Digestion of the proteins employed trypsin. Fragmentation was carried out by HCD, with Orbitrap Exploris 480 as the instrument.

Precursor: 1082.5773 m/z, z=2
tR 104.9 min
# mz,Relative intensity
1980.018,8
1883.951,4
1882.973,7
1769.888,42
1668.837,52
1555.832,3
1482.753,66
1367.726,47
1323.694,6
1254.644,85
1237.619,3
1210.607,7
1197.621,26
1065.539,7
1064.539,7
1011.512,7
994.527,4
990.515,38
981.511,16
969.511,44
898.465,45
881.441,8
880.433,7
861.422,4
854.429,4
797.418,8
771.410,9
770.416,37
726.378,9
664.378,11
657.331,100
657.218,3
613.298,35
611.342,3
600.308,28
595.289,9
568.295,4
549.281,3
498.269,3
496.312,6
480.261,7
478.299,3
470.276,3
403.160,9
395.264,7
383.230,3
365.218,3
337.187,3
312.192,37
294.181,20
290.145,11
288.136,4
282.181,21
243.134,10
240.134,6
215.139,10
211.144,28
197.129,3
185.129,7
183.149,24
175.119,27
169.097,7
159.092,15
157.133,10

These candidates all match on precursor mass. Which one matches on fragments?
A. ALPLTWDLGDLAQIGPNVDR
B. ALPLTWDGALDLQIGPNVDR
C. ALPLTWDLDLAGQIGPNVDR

Candidate A. Matched b and y ion counts: 21 for A, 19 for B and 19 for C.

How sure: firm
Annotation:
157.13,a2
159.09,imm. W
175.12,y1
183.15,internal-LP-CO
185.13,b2
197.13,internal-LT-H2O
211.14,internal-LP
215.14,internal-LT
282.18,b3
288.14,internal-TW
290.15,y2
294.18,internal-PLT-H2O
312.19,internal-PLT
395.26,b4
403.16,internal-TWD
478.30,b5-H2O
496.31,b5
498.27,internal-PLTW
600.31,y5
613.30,internal-PLTWD
657.33,y6
664.38,b6-H2O
726.38,internal-PLTWDL
770.42,y7
797.42,b7
881.44,y8-NH3
898.47,y8
969.51,y9
981.51,y18-H2O^2+
990.52,y18^2+
1064.54,b10-H2O
1065.54,b10-H2O iso1
1197.62,y11
1237.62,y12-NH3
1254.64,y12
1367.73,y13
1482.75,y14
1668.84,y15
1769.89,y16
1882.97,y17
1980.02,y18